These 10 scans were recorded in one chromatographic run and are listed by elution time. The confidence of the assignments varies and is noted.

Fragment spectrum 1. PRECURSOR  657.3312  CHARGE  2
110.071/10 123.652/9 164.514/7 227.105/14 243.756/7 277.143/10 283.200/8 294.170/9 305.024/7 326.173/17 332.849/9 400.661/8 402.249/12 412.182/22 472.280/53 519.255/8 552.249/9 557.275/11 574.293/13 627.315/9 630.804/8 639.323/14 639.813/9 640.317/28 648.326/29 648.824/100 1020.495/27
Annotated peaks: 1020.495 y10; 294.170 b2 +HR; 552.249 b4 +EE; 277.143 b2-NH3; 648.326 parent-H2O++; 648.824 parent-NH3++; 110.071 immonium H
Likeliest peptide: HREEVVSTGSGR 60%

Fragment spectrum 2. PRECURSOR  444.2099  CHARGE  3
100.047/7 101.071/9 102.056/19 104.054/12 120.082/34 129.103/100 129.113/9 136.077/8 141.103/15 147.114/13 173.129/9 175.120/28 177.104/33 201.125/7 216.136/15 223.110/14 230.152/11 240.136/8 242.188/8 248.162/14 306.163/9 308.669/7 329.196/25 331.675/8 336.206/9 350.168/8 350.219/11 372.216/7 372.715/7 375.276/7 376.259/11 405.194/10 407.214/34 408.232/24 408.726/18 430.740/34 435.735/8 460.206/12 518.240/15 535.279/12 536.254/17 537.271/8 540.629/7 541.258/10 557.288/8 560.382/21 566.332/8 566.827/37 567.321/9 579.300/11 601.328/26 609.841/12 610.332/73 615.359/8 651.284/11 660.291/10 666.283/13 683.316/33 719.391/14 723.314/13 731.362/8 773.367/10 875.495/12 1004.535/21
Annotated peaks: 175.120 y1 +R; 306.163 y2 +M; 407.214 y3 +T; 536.254 y4 +E; 651.284 y5 +D; 579.300 b5; 518.240 y4-H2O; 331.675 b6-H2O++; 223.110 a2; 102.056 immonium E; 104.054 immonium M; 129.113 immonium R; 136.077 immonium Y
Likeliest peptide: SYRATTDETMR 99%
Modifications: none
Mass error: +7.2 ppm
Matched intensity: 19%
Protein: Lactate utilization protein B (DEACI_1100, A0A8S0XVQ3)
Residues: 35-45
Likely also present: ISKEDAEALKTK (3+), giving 147.114 y1; 201.125 b2; 248.162 y2; 376.259 y3; 560.382 y5; 875.495 y8; 1004.535 y9

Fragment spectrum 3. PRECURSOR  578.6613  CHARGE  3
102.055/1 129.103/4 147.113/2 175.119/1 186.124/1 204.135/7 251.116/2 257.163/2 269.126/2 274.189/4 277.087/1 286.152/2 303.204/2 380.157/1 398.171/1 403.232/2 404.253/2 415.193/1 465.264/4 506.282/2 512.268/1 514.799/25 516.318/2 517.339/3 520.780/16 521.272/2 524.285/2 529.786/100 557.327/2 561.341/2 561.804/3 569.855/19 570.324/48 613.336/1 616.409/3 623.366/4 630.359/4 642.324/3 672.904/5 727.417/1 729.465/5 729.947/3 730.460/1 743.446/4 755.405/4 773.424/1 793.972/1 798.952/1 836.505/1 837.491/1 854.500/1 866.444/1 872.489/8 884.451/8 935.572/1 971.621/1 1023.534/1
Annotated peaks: 147.113 y1 +K; 623.366 y10++; 672.904 y11++ +V; 793.972 y13++ +EL; 277.087 b2 +M(+15.99)E; 129.103 y1-H2O; 557.327 parent-CH4SO+++; 102.055 immonium E
Likeliest peptide: M(+15.99)ELVTESRLDKLRK 90%
Modifications: oxidation on M1
Mass error: +6.6 ppm
Matched intensity: 6%
Protein: Aminopeptidase YpdF (DEACI_2490, A0A8S0WGS5)
Residues: 1-14
Likely also present: ERELNIERV (2+), giving 274.189 y2; 286.152 b2; 403.232 y3; 415.193 b3; 516.318 y4; 630.359 y5; 642.324 b5; 743.446 y6; 755.405 b6; 872.489 y7; 884.451 b7

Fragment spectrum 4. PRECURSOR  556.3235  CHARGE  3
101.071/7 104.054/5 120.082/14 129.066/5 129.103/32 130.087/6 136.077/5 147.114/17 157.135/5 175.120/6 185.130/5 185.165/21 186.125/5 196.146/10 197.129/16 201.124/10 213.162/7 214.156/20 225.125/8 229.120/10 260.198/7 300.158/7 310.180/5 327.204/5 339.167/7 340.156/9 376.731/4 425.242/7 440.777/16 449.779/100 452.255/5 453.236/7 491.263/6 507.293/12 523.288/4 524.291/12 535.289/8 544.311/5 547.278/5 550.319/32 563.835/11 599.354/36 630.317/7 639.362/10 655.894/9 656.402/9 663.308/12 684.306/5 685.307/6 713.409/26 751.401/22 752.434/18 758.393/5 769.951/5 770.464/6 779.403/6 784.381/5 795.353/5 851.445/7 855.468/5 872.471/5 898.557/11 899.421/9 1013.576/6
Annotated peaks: 147.114 y1 +K; 260.198 y2 +I; 898.557 y8; 449.779 y8++; 1013.576 y9 +D; 507.293 y9++; 563.835 y10++ +I; 599.354 y11++ +A; 655.894 y12++ +L; 713.409 y13++ +D; 769.951 y14++ +I; 129.103 y1-H2O; 130.087 y1-NH3; 440.777 y8-H2O++; 225.125 b2-NH3; 339.167 b3-H2O; 452.255 b4-H2O; 453.236 b4-NH3; 523.288 b5-H2O; 751.401 b7-H2O; 101.071 a1; 214.156 a2; 550.319 parent-H2O+++; 157.135 int LA-CO; 185.130 int LA; 201.124 int ID-CO; 229.120 int ID; 300.158 int DLA; 639.362 int PGRAEK; 656.402 y12++ iso1
Likeliest peptide: QIDLAIDPGRAEKIK 99%
Modifications: none
Mass error: +4.4 ppm
Matched intensity: 64%
Protein: Phosphomethylpyrimidine synthase (DEACI_0774, A0A8S0WLQ3)
Residues: 384-398

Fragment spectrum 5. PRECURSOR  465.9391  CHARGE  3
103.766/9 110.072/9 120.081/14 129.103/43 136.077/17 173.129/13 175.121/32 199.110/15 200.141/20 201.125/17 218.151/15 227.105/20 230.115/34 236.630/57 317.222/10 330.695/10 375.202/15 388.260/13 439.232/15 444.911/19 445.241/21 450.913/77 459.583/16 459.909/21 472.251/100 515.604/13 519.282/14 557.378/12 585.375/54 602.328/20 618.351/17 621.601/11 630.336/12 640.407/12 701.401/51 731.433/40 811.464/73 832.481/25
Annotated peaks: 175.121 y1 +R; 375.202 y3 +AE; 472.251 y4 +P; 236.630 y4++; 585.375 b5; 811.464 b7 +PE; 557.378 a5
Likeliest peptide: IRTTLPELPAER 90%
Modifications: none
Mass error: +5.2 ppm
Matched intensity: 35%
Protein: Aspartyl/glutamyl-tRNA(Asn/Gln) amidotransferase subunit B (gatB, A0A8S0WQ50)
Residues: 298-309

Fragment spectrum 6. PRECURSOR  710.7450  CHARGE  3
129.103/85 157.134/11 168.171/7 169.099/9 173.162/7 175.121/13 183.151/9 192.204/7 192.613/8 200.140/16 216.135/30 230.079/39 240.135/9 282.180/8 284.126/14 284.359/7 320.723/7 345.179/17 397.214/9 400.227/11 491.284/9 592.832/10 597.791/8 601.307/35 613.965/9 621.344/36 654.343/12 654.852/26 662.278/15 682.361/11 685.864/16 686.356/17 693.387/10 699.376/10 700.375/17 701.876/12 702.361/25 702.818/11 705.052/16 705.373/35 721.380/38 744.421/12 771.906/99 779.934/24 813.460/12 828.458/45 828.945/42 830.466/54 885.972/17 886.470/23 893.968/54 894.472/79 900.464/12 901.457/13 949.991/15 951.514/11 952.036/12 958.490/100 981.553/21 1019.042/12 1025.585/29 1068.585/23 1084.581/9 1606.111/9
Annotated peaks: 175.121 y1 +R; 400.227 y4 +PAG; 601.307 y6 +NS; 700.375 y7 +V; 813.460 y8 +L; 981.553 y10 +PA; 491.284 y10++; 1068.585 y11 +S; 952.036 y18++; 682.361 y7-H2O; 200.140 a2
Likeliest peptide: QVLTEKHLISPALVNSPAGR 90%
Modifications: none
Mass error: +8.2 ppm
Matched intensity: 13%
Protein: Protein-arginine kinase (mcsB, A0A8S0WEE4)
Residues: 105-124

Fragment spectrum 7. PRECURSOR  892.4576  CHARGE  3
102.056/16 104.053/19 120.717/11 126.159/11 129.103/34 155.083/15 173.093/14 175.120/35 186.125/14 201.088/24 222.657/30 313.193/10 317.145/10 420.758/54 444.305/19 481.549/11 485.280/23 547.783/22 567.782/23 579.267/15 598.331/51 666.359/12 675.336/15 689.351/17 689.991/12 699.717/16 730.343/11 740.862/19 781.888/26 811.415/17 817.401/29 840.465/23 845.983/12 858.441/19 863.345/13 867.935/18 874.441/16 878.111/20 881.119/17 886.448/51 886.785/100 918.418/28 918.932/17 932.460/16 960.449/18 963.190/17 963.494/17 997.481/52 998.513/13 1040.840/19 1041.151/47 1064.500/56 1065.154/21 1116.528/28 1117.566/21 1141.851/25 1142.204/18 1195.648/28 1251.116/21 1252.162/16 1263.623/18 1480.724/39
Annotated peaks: 175.120 y1 +R; 444.305 y3 +LR; 222.657 y3++; 420.758 y7++; 485.280 y8++ +E; 1195.648 y10 +PE; 598.331 y10++; 579.267 b5; 997.481 b8 +RVY; 547.783 b9++ +P; 675.336 b12++ +PGT; 1480.724 b13 +M; 740.862 b13++; 918.418 b16++ +PEE; 1116.528 b20++; 1251.116 b22++ +LR; 817.401 b7-NH3; 886.448 parent-H2O+++; 886.785 parent-NH3+++; 155.083 int PG; 102.056 immonium E; 104.053 immonium M
Likeliest peptide: KMGFDRVYPPGTMPEEPIADLRR 90%
Modifications: none
Mass error: +5.6 ppm
Matched intensity: 48%
Protein: Glutamate mutase sigma subunit (glmS, A0A8S0Y1I9)
Residues: 113-135

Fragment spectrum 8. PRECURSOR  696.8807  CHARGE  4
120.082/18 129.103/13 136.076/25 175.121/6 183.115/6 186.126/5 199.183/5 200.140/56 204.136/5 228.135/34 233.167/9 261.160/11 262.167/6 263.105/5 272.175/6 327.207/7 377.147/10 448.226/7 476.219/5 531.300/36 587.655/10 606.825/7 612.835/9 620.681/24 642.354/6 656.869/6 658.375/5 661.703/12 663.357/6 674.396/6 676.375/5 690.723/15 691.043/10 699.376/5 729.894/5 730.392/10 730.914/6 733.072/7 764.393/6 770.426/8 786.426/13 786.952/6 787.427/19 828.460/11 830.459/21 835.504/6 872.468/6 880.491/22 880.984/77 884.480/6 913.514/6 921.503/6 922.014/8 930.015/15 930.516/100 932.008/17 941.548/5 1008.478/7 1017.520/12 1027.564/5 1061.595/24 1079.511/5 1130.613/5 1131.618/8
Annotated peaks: 204.136 y2 +GK; 1027.564 y10; 606.825 y12++ +GQ; 884.480 y17++; 770.426 y22+++; 263.105 b2 +FD; 377.147 b3 +N; 476.219 b4 +V; 129.103 y1-H2O; 186.126 y2-H2O; 448.226 a4; 120.082 immonium F
Likeliest peptide: FDNVITAQKLEELAGQGEIVRPGDGK 90%
Modifications: none
Mass error: +17.3 ppm
Matched intensity: 11%
Protein: CoB--CoM heterodisulfide reductase 1 iron-sulfur subunit A (DEACI_0457, A0A8S0W1S7)
Residues: 267-292
Likely also present: KVEGFLPGLAADETYDIPR (3+), giving 175.121 y1; 272.175 y2; 674.396 b6; 941.548 b9; 1008.478 y8; 1079.511 y9

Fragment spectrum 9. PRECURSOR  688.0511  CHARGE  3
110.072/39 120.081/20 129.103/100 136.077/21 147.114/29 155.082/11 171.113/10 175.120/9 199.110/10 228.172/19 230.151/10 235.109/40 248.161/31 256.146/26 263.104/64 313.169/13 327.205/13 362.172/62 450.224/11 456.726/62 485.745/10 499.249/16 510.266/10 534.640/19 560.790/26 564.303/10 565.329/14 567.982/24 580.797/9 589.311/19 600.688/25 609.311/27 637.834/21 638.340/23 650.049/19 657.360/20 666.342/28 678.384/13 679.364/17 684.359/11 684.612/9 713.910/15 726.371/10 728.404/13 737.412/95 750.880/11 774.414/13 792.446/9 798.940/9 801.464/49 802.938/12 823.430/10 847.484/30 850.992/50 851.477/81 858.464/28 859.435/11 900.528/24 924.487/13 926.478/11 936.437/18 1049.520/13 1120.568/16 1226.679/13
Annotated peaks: 147.114 y1 +K; 248.161 y2 +T; 737.412 y13++; 801.464 y14++ +K; 850.992 y15++ +V; 900.528 y16++ +V; 600.688 y16+++; 263.104 b2 +DF; 362.172 b3 +V; 858.464 b15++; 129.103 y1-H2O; 230.151 y2-H2O; 728.404 y13-H2O++; 792.446 y14-H2O++; 235.109 a2; 120.081 immonium F
Likeliest peptide: DFVVKPFQADRVIEAVTK 90%
Modifications: none
Mass error: +2.7 ppm
Matched intensity: 43%
Protein: Stage 0 sporulation protein A homolog (DEACI_0261, A0A8S0W9X6)
Residues: 100-117

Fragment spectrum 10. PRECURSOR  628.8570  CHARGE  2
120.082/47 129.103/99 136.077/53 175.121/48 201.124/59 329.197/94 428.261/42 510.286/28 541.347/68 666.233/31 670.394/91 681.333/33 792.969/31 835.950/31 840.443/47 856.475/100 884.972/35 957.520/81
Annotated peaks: 175.121 y1 +R; 329.197 y3 +PG; 428.261 y4 +V; 541.347 y5 +L; 670.394 y6 +E; 856.475 y7 +W; 957.520 y8 +T; 201.124 b2 +LS
Likeliest peptide: LSVTWELVPGR 99%
Modifications: none
Mass error: +5.5 ppm
Matched intensity: 57%
Protein: Methylenetetrahydrofolate reductase (DEACI_0514, A0A8S0X389)
Residues: 15-25

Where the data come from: Source organism: Acididesulfobacillus acetoxydans. Recorded for this sample: strain: DSM 29876; material: cells; medium: anoxic basal medium with glycerol and yeast extract; time: mid-exponential phase; treatment: sulfate as electron acceptor (20 mM sulfate). Protease: trypsin. These are HCD spectra acquired on Orbitrap Exploris 480.